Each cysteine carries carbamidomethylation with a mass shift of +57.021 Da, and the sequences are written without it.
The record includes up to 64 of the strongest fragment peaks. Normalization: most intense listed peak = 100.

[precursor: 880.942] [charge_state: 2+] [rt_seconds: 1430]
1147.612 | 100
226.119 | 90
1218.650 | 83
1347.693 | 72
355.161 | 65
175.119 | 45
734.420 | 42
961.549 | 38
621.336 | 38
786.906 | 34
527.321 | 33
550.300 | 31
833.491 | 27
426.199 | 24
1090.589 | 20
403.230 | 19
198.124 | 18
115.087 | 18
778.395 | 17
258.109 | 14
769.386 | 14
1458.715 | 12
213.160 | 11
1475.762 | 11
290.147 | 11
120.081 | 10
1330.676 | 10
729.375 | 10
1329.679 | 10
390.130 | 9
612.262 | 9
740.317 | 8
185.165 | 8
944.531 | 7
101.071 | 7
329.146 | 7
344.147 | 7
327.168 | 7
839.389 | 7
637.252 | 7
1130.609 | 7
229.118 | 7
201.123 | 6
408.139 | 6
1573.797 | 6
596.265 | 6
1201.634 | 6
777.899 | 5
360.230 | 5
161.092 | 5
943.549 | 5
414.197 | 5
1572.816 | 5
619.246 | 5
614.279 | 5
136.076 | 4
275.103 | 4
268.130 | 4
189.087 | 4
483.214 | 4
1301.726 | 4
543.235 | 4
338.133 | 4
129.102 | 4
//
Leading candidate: TSPQEAGEQVLAFLDR
Posterior probability: 99%
Alternatives: -
Modifications: none; Monoisotopic mass: 1759.8741 Da; Matched intensity: 84%; Cleavages seen: 14 of 15; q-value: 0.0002; Source protein: SpoOM-related protein (VC_0039, Q9KVV0); Order taken from the database: T1-S2
Peak labels: 175.12 y1 | 290.15 y2 | 403.23 y3 | 550.30 y4 | 621.34 y5 | 734.42 y6 | 833.49 y7 | 961.55 y8 | 1090.59 y9 | 1147.61 y10 | 1218.65 y11 | 1347.69 y12 | 1475.76 y13 | 1572.82 y14 | 786.91 y14(2+) | 189.09 b2 | 414.20 b4 | 614.28 b6 | 1201.63 y11-17 | 1329.68 y12-18 | 1330.68 y12-17 | 1458.72 y13-17 | 729.38 y13-18(2+) | 777.90 y14-18(2+) | 778.40 y14-17(2+) | 268.13 b3-18 | 596.27 b6-18 | 161.09 a2 | 185.17 VL-28 internal | 198.12 PQ-28 internal | 201.12 LD-28 internal | 213.16 VL internal | 226.12 PQ internal | 229.12 LD internal | 258.11 QE internal | 329.15 QEA internal | 355.16 PQE internal | 426.20 PQEA internal | 612.26 PQEAGE internal | 101.07 imm Q | 120.08 imm F

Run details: The origin of the sample is Vibrio cholerae O1 biovar El Tor str. N16961. The sample: strain: N16961; material: membrane fraction; fraction: gel band 10. The proteins underwent trypsin digestion. Instrument used: Orbitrap Fusion Lumos.